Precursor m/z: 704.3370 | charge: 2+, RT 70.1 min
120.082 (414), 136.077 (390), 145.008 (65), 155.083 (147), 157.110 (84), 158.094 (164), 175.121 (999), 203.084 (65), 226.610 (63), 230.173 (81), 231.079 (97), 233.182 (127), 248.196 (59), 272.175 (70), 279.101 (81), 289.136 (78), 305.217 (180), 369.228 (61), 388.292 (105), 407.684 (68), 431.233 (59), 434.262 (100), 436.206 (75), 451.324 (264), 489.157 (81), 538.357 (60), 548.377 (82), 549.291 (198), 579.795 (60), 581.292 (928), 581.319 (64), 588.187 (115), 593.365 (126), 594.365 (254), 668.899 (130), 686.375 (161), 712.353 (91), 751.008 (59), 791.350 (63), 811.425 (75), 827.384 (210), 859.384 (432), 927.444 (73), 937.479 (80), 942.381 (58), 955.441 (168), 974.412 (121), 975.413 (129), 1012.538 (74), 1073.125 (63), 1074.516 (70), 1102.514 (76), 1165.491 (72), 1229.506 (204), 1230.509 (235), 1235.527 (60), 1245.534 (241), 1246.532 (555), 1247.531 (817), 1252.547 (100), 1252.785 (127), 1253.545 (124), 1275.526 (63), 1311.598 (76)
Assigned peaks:
- y1, 175.121
- y4, 581.292
- y6, 859.384
- immonium F, 120.082
- immonium Y, 136.077
- b4, 827.384
- b2, 549.291
- tag ion, 305.217
- b5, 955.441
- y1-NH3, 158.094
- y7 M+1, 975.413
- y7, 974.412
- b1, 434.262
- b3, 712.353
- y1-H2O, 157.110
- int(DY), 279.101
- y2-NH3, 289.136
- b6, 1102.514
- y3-NH3, 436.206
- a5, 927.444
- a6, 1074.516
Peptide matches:
1. [+304.2071]-EDYDQFMR [0.99]
Mods: a TMTpro tag on the N-terminus
Calculated mass: 1406.6461 Da
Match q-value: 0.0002
Measured neutral mass: 1406.659 Da
Stretches of unproven order: none

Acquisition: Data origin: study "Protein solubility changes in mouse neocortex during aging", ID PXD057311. Sample organism: Mus musculus. Recorded for this sample: run type: fraction series; material: neocortex; fraction: basic pH fraction 42. Proteolysis was carried out with trypsin. Run on Orbitrap Exploris 480, fragmented with HCD.